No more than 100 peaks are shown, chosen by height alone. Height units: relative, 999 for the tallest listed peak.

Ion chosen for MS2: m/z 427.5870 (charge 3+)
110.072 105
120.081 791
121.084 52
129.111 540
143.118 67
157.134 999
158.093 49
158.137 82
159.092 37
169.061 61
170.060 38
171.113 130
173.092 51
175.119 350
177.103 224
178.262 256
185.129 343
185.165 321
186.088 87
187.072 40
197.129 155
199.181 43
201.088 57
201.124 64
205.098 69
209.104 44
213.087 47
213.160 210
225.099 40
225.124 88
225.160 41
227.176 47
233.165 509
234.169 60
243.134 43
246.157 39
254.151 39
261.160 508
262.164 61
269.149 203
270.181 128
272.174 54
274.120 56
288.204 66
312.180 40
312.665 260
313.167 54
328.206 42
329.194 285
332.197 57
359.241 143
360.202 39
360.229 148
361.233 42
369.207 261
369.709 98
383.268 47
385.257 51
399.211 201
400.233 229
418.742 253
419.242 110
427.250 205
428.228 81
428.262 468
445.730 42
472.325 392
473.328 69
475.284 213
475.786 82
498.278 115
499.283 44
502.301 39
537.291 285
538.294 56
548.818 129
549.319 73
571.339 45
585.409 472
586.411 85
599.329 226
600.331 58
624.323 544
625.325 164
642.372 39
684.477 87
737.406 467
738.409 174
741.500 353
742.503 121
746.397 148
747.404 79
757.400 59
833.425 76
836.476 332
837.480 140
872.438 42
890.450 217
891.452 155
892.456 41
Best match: ALFLVLSHAPGR
Estimated probability: 0.98
Mods: none
Elemental formula: C60H97N17O14
Error: -0.7 ppm
Share of listed intensity explained: 58%
Bonds covered: 9 of 11
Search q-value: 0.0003
Precursor neutral mass: 1279.739 Da
Residues the ladder does not order: A1-L2, P10-G11
Peak assignments: 175.119 y_1, 329.194 y_3, 400.233 y_4, 537.291 y_5, 269.149 y_5^2, 624.323 y_6, 312.665 y_6^2, 737.406 y_7, 369.207 y_7^2, 836.476 y_8, 418.742 y_8^2, 475.284 y_9^2, 548.818 y_10^2, 185.129 b_2, 332.197 b_3, 158.093 y_1-17, 360.202 y_7-18^2, 157.134 a_2, 185.165 int. LV-28, 201.124 int. LS, 209.104 int. HA, 213.160 int. LV, 225.099 int. SH, 233.165 int. LF-28, 261.160 int. LF, 360.229 int. FLV, 110.072 Imm-H, 120.081 Imm-F, 121.084 Imm-F isotope, 158.137 a_2 isotope, 234.169 int. LF-28 isotope, 262.164 int. LF isotope, 313.167 y_6^2 isotope, 361.233 int. FLV isotope, 369.709 y_7^2 isotope, 419.242 y_8^2 isotope, 475.786 y_9^2 isotope, 538.294 y_5 isotope, 549.319 y_10^2 isotope, 625.325 y_6 isotope, 738.409 y_7 isotope, 837.480 y_8 isotope

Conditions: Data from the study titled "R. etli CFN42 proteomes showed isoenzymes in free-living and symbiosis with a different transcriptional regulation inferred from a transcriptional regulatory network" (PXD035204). The sample material stems from Rhizobium etli CFN 42. Recorded for this sample: strain: CFN42; material: free-living cells; setting: free-living culture; time: 6 h growth; medium: minimal medium with ammonium chloride and succinate. The digestion used trypsin. The peptide ions were fragmented by HCD; the mass spectrometer was LTQ.